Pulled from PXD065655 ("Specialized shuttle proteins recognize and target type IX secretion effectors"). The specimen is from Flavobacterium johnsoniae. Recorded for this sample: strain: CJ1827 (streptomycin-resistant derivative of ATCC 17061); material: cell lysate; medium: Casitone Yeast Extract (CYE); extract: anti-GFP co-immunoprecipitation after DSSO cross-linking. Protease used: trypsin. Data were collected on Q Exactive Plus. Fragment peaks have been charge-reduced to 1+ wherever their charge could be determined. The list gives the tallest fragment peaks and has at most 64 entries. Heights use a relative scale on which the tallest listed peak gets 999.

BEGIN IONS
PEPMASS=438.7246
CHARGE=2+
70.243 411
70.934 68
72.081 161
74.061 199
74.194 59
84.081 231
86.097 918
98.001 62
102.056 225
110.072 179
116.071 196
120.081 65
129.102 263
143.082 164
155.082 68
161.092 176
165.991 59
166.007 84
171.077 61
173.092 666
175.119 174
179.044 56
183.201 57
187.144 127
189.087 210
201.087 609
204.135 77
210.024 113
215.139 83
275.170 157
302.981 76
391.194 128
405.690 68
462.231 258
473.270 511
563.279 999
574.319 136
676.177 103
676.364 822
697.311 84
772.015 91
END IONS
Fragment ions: 175.119 is y(1) | 391.194 is y(3) | 462.231 is y(4) | 563.279 is y(5) | 676.364 is y(6) | 201.087 is b(2) | 173.092 is a(2) | 187.144 is internal LT-CO | 215.139 is internal LT | 74.061 is immonium T | 86.097 is immonium L/I | 102.056 is immonium E
Rank 1: AELTASER 99%
Molecular formula: C35H61N11O15; Error: -0.2 ppm; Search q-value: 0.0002; Neutral mass: 875.435 Da; Residues the ladder does not order: A1-E2, S6-E7